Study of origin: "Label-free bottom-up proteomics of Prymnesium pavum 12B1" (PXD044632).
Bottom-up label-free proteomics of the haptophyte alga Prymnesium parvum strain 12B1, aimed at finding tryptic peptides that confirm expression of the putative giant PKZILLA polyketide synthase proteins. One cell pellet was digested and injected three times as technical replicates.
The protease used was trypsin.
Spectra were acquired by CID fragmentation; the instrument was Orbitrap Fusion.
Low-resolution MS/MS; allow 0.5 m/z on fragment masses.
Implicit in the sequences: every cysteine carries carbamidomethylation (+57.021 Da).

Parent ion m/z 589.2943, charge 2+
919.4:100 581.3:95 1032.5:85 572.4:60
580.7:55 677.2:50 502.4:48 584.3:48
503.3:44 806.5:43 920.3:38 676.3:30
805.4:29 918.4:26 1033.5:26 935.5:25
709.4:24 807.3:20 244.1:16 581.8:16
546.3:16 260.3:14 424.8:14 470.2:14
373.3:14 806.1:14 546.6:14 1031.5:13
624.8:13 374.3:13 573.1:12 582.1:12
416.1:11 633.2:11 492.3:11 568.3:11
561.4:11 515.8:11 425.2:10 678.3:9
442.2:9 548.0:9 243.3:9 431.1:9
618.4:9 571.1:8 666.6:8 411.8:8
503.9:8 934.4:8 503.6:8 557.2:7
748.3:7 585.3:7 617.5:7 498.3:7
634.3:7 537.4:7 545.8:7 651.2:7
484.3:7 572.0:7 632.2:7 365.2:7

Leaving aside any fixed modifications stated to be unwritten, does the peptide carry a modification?
No modification to report.

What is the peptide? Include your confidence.
SRGEMDEILK
Match probability: 0.99

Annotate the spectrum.
260.3,y2
373.3,y3
502.4,y4
617.5,y5
934.4,y8
545.8,y9^2
244.1,b2
561.4,b5
676.3,b6
805.4,b7
918.4,b8
1031.5,b9
243.3,y2-17
484.3,y4-18
580.7,parent-18^2

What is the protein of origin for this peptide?
AAA domain-containing protein (AB1Y20_020639, A0AB34JVR8), residues 214 to 223.

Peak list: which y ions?
y2, y3, y4, y5, y8 and y9.

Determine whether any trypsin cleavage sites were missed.
1 skipped, after R2.

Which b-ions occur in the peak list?
b2, b5, b6, b7, b8 and b9.